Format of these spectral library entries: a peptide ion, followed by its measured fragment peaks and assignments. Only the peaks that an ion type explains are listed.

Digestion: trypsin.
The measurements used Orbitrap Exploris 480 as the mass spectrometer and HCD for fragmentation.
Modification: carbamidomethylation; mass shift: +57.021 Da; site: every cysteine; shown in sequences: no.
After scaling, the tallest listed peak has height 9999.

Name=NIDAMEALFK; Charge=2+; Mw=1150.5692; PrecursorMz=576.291
idx  Product m/z  intensity  label
1  200.141  9999  a2
2  924.455  4587  y8
3  228.136  1565  b2
4  294.184  1376  y2
5  407.270  1179  y3
6  809.431  1089  y7
7  120.082  1038  imm(F)
8  332.129  990  int(AME)
9  478.306  979  y4
10  147.114  922  y1
11  738.390  834  y6
12  447.159  633  int(DAME)
13  276.173  509  y2-H2O
Match confidence: near certain, 99%

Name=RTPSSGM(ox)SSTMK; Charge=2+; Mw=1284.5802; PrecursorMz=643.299
idx  Product m/z  intensity  label
1  611.302  9999  precursor-CH4SO²⁺
2  147.114  1494  y1
3  129.103  1341  y1-H2O
4  278.155  796  y2
5  130.087  770  y1-NH3
6  634.295  698  precursor-H2O²⁺
7  1075.491  676  b11-CH4SO
8  964.449  626  y10-CH4SO
9  944.452  609  b10-CH4SO
10  1008.447  490  b10
11  586.297  413  b6
12  1139.487  365  b11
13  820.367  296  b8
14  258.157  278  b2
15  1111.490  274  y11-H2O
16  907.401  258  b9
17  367.172  218  b7²⁺
18  495.722  215  b10-H2O²⁺
19  379.203  205  y3
20  1065.494  195  y11-CH4SO
21  733.334  194  b7
22  990.430  193  b10-H2O
23  756.367  188  b8-CH4SO
24  980.446  188  a10
25  553.269  185  y5
26  843.398  184  b9-CH4SO
27  1028.445  173  y10
28  260.145  163  y2-H2O
29  442.243  142  b4
30  445.197  141  b9-H2O²⁺
31  889.387  137  b9-H2O
32  879.404  120  a9
33  669.338  117  b7-CH4SO
Match confidence: near certain, 99%